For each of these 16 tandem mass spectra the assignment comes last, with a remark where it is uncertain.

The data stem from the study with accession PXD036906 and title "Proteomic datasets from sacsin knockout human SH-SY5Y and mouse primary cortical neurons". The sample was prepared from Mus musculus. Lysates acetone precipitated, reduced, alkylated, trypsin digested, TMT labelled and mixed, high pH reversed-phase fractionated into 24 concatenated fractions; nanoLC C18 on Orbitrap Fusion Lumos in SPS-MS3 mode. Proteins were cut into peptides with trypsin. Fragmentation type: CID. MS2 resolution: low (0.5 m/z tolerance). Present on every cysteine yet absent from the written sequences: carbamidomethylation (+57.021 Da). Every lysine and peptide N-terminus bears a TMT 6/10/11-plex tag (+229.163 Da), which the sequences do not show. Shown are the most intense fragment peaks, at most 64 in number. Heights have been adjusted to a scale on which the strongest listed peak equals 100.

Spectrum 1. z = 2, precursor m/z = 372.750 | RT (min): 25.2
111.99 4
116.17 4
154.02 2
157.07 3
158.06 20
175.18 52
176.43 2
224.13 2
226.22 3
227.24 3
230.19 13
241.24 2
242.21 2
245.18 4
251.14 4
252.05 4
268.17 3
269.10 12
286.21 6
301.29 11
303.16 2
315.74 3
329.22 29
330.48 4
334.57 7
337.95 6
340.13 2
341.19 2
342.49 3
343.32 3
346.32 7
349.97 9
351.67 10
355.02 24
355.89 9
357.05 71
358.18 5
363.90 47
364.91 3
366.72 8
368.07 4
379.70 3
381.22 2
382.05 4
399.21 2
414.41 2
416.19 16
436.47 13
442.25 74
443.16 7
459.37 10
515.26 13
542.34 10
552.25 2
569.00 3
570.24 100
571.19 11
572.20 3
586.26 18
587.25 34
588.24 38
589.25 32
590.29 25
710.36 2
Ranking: none found

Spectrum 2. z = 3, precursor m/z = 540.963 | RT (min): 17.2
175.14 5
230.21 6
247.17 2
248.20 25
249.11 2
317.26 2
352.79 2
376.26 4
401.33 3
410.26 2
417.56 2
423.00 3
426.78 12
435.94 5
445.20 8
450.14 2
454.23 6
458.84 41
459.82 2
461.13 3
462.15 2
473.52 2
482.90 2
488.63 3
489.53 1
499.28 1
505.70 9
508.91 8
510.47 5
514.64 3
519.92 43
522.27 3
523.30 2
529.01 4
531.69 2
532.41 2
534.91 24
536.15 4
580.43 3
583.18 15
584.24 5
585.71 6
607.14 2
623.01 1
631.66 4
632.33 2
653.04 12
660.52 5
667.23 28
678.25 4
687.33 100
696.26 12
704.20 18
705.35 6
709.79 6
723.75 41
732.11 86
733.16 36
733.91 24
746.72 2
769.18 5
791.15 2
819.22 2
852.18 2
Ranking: no confident match

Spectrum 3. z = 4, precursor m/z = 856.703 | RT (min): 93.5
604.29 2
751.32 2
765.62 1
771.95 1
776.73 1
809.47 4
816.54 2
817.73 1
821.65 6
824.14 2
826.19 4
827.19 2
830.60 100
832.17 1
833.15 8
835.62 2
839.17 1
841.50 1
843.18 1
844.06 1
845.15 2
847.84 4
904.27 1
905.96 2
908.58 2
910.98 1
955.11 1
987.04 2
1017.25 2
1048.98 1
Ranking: no reliable match

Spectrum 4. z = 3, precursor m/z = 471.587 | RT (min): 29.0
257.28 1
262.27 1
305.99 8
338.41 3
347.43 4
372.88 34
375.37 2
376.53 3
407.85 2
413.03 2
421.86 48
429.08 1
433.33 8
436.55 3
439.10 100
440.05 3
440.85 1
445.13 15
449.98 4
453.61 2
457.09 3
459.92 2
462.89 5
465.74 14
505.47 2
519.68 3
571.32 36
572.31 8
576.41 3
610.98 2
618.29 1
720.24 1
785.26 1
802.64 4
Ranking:
* TTSRS[Phospho]PVLSR - 50%
Fragment matches:
m/z 571.32: y5
m/z 338.41: b4^2
m/z 421.86: b5^2
m/z 519.68: b7^2
m/z 576.41: b8^2
m/z 372.88: b5-H3PO4^2
m/z 439.10: prec-H3PO4^3
m/z 465.74: prec-H2O^3
m/z 572.31: y5 isotope

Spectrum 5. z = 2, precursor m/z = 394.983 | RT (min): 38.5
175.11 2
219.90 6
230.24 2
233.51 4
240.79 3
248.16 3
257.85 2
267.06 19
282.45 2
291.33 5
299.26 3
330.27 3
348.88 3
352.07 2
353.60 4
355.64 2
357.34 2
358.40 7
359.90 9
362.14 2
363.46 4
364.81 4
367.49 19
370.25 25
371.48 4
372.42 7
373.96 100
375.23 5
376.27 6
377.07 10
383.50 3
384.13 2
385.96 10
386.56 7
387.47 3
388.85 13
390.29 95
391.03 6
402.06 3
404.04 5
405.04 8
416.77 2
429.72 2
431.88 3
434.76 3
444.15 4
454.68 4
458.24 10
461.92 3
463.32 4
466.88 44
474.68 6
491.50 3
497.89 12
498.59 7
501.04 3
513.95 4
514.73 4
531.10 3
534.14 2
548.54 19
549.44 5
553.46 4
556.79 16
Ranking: no reliable match

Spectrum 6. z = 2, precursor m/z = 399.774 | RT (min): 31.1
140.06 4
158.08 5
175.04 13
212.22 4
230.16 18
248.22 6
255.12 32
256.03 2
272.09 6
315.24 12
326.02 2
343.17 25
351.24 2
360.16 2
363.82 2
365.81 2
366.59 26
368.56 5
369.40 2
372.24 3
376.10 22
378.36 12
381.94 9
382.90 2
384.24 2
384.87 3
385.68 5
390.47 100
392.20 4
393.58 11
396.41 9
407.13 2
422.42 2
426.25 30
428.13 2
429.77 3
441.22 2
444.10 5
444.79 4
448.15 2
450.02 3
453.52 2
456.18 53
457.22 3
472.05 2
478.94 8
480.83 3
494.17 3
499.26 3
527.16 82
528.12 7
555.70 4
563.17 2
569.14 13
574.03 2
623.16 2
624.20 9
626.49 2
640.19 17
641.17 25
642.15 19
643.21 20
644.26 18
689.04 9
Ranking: no confident match

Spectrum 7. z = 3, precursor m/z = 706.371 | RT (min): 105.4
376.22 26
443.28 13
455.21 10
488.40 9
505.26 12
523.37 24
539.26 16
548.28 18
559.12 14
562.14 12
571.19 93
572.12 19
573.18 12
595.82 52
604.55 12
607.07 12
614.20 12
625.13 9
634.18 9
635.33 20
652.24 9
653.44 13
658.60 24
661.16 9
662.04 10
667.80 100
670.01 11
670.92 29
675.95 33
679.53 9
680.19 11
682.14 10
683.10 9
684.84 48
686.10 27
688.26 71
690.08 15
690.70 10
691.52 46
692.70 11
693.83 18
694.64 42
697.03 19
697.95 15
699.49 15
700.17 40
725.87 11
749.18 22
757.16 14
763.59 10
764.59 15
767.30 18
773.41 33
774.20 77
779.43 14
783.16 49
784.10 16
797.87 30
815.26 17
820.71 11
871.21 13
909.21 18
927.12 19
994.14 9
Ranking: unassigned

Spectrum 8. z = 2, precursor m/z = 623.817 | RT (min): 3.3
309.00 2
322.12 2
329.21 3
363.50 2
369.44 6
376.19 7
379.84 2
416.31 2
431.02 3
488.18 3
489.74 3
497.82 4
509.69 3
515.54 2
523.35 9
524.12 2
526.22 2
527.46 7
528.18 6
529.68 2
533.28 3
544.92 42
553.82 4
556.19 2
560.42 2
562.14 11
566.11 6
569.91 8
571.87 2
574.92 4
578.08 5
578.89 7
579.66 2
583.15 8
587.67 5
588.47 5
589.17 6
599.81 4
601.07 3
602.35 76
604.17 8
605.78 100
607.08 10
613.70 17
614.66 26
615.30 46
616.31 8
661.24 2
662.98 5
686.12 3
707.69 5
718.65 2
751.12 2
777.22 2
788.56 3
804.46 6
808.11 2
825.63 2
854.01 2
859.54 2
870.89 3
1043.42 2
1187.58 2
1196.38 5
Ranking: no reliable match

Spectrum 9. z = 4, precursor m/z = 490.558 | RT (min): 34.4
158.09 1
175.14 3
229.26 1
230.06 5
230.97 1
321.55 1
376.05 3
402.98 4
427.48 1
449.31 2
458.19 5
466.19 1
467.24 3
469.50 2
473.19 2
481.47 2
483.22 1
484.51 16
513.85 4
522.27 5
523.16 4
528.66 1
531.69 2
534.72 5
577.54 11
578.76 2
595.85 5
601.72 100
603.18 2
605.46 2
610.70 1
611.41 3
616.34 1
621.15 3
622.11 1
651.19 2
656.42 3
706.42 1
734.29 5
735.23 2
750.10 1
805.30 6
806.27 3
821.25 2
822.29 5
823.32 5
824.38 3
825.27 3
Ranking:
* YKFEEAKK - 85%
Chemical formula: C81[13C]16H155N15[15N]4O22
Intensity explained: 4%
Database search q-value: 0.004
Species: Mus musculus
Fragment matches:
m/z 402.98: y3^2
m/z 467.24: y4^2
m/z 513.85: b4^2

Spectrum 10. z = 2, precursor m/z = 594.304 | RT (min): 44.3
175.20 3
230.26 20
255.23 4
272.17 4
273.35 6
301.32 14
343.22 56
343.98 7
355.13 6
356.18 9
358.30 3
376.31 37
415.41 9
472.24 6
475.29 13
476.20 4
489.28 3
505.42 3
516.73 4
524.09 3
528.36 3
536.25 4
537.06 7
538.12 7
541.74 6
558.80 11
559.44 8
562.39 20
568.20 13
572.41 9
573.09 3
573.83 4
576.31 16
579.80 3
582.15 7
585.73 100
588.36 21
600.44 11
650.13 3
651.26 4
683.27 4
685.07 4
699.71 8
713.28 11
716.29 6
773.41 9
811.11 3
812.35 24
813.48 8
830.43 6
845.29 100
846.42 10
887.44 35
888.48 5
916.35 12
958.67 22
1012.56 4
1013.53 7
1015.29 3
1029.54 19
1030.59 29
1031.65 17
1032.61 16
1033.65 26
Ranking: no confident match

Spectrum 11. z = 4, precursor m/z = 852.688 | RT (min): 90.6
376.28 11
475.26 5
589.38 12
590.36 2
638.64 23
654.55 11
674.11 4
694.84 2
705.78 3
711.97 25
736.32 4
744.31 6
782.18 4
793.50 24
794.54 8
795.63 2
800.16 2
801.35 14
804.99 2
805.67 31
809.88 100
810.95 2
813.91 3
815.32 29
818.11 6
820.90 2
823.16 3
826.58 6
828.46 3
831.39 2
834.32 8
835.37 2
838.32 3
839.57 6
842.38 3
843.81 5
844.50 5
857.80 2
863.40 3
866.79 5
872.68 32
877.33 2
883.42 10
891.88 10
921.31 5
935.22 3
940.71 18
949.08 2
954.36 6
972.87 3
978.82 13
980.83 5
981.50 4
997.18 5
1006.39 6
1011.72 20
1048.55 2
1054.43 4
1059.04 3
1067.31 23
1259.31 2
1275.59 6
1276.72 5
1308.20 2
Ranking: none found

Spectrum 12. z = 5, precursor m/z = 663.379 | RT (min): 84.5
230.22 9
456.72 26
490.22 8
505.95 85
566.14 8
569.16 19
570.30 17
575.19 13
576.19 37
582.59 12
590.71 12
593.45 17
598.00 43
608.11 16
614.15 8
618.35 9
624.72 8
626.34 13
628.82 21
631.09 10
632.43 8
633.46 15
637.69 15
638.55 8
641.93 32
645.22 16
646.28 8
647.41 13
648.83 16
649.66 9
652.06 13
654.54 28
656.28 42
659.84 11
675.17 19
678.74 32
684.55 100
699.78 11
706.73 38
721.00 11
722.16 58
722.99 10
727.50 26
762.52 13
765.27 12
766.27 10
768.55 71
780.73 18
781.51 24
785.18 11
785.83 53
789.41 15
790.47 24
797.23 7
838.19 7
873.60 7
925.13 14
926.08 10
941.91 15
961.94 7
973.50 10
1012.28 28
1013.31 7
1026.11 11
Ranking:
* RVLALLDKPPFLTQLHSCFQTVDR - 95%
Chemical formula: C145[13C]8H248N38[15N]2O39S
Intensity explained: 37%
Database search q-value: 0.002
Species: Mus musculus
Fragment matches:
m/z 490.22: y4
m/z 618.35: y5
m/z 765.27: y6
m/z 1012.28: y8
m/z 925.13: y15^2
m/z 973.50: y16^2
m/z 768.55: y17^3
m/z 505.95: b7^2
m/z 781.51: b10^2
m/z 961.94: b13^2
m/z 641.93: b13^3
m/z 1026.11: b14^2
m/z 722.16: b15^3
m/z 684.55: b8^2 or b14^3
m/z 659.84: prec-H2O^5
m/z 1013.31: y8 isotope

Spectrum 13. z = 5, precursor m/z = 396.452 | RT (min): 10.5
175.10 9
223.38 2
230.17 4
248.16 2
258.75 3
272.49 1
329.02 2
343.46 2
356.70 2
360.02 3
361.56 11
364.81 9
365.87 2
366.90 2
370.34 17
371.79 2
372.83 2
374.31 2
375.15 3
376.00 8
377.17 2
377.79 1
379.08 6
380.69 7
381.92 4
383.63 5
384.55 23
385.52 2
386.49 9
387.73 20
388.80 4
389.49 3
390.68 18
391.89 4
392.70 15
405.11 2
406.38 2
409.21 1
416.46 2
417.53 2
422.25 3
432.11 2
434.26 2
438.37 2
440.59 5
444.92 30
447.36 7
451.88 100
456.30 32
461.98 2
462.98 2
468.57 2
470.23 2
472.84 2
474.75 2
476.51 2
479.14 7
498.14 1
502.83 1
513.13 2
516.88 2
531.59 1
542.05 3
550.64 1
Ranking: unassigned

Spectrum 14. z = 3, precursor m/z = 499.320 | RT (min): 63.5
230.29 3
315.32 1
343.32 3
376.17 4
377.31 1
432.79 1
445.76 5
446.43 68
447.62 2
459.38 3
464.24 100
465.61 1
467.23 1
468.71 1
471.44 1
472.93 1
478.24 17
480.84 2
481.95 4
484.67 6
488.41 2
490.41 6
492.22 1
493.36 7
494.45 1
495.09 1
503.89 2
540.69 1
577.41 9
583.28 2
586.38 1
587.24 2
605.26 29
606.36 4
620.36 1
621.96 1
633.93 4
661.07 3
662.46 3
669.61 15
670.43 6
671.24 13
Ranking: none found

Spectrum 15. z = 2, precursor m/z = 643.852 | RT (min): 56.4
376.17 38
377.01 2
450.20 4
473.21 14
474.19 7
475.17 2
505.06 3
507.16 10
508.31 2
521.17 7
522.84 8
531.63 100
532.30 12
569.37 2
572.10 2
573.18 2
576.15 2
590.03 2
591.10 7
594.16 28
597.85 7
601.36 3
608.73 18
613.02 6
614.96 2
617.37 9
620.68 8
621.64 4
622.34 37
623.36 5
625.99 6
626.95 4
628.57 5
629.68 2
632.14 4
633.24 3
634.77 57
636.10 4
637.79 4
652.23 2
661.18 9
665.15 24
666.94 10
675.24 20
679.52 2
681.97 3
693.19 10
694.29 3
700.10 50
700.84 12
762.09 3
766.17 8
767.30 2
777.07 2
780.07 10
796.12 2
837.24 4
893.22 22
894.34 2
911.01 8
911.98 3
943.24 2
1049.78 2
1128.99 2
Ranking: unidentified

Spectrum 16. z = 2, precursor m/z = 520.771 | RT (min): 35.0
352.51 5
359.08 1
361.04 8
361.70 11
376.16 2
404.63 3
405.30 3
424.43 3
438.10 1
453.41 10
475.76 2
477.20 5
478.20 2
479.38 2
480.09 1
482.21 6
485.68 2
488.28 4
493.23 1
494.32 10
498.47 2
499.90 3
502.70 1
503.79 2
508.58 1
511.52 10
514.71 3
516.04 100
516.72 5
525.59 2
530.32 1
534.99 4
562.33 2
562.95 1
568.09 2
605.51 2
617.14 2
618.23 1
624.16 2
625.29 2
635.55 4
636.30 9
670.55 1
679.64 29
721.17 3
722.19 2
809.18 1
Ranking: unidentified